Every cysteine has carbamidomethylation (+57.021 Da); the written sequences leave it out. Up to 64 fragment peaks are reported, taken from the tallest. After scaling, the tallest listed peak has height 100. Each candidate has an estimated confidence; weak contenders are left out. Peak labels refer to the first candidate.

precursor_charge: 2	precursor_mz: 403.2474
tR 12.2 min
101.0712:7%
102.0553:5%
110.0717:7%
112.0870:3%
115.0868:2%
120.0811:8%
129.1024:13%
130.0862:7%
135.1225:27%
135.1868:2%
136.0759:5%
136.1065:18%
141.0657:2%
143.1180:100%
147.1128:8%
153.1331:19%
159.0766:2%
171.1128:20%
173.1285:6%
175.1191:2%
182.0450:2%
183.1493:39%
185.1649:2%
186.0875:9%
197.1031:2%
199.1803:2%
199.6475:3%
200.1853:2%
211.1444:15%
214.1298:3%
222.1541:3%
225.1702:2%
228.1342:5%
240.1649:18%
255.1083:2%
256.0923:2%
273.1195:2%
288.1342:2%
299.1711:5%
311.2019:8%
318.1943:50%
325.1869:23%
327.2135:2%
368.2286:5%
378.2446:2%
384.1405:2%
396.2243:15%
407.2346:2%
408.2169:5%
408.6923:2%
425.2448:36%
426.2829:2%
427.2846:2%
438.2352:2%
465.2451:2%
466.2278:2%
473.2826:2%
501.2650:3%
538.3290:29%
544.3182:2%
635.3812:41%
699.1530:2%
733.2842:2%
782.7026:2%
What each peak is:
153.1331,y1
240.1649,y2
311.2019,y3
425.2448,y4
538.3290,y5
635.3812,y6
318.1943,y6++
171.1128,b2
135.1225,y1-H2O
136.1065,y1-NH3
222.1541,y2-H2O
407.2346,y4-H2O
408.2169,y4-NH3
143.1180,a2
141.0657,internal AS-H2O
159.0766,internal AS
183.1493,internal PL-CO
186.0875,internal NA
211.1444,internal PL
228.1342,internal LN
255.1083,internal NAS-H2O
273.1195,internal NAS
299.1711,internal LNA
325.1869,internal PLN
396.2243,internal PLNA
Top candidate: AVPLNASK(+6.02)
How sure: high, 99%
Lower-ranked matches: -
PTMs: a heavy SILAC label on K8; Formula: C29[13C]6H62N10O11; Calculated monoisotopic mass: 804.4801 Da; Precursor mass error: +0.2 ppm; Share of listed intensity explained: 79%; Bonds covered: 6 of 7; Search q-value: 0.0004; Protein match: Vesicle-associated membrane protein-associated protein A (Vapa, Q9WV55); Protein positions: 147-154; Observed mass: 804.480 Da; Order not fixed by the main ion series: A1-V2

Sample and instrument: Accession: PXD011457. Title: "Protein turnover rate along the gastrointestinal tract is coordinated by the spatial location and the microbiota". Species of origin: Mus musculus. The sample: treatment: germ-free. The proteins were cleaved with trypsin. Peptide fragmentation: HCD.